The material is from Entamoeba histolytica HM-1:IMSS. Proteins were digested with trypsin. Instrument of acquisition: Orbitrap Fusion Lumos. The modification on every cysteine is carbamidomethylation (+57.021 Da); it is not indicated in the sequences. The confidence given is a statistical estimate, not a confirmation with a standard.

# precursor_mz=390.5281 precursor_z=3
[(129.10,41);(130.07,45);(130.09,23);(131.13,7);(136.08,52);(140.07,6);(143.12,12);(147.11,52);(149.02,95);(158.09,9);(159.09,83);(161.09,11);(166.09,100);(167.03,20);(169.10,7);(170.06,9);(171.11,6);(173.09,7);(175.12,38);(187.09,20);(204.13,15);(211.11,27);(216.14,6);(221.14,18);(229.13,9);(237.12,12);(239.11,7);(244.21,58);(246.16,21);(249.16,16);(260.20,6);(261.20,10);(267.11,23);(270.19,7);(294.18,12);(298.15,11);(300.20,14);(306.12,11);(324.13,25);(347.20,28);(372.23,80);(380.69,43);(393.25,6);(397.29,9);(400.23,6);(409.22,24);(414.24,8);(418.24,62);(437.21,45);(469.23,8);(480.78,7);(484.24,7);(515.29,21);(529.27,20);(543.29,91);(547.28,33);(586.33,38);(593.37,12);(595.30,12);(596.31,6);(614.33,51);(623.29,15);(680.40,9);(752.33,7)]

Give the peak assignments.
y1 175.12, y2 246.16, y3 347.20, y4 418.24, y5 547.28, b2 267.11, b3 324.13, b4 437.21, b6 752.33, y1-NH3 158.09, y2-NH3 229.13, y4-H2O 400.23, y5-H2O 529.27, b3-H2O 306.12, a2 239.11, a4 409.22, immonium W 159.09

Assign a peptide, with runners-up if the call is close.
1) HEGLWEATAR, probability 99%

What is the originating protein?
4-alpha-glucanotransferase (EHI_148560, C4LT26), residues 699 to 708.

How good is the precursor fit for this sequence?
We calculate m/z 390.5281, so the error is 0.0 ppm.

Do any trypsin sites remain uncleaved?
Missed cleavages: none.